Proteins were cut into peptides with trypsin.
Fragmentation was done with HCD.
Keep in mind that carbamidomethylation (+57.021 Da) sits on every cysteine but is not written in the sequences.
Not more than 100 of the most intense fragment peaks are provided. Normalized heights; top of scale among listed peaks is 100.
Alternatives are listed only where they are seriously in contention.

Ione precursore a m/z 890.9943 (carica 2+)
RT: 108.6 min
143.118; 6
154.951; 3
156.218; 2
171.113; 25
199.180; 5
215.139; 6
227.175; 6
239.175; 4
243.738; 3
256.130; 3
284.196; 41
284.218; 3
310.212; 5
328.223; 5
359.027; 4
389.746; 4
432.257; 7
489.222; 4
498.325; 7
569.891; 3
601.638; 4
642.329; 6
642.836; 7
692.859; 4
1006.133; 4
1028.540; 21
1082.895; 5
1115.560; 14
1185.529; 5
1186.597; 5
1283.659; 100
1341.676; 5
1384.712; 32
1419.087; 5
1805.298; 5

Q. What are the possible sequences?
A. AVLITPASPQELETGVR
Certainty: 99%

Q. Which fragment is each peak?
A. 1283.659 is y_12, 284.196 is b_3, 1384.712 is y_13, 171.113 is b_2, 1028.540 is y_9, 1115.560 is y_10, 498.325 is b_5, 642.836 is y_12²⁺ 13C, 432.257 is y_4, 143.118 is a_2, 227.175 is internal-LI, 642.329 is y_12²⁺, 215.139 is internal-IT, 310.212 is internal-LIT-H2O, 1186.597 is y_11, 199.180 is internal-LI-CO, 328.223 is internal-LIT, 692.859 is y_13²⁺, 256.130 is internal-PAS

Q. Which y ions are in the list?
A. y4, y9, y10, y11, y12 and y13.

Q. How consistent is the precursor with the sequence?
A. Error +0.6 ppm vs. calculated m/z 890.9938.

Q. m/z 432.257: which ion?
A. The peak at m/z 432.257 comes from y_4, that is, the last 4 residues (TGVR), charge 1+.

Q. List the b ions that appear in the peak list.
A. b2, b3 and b5.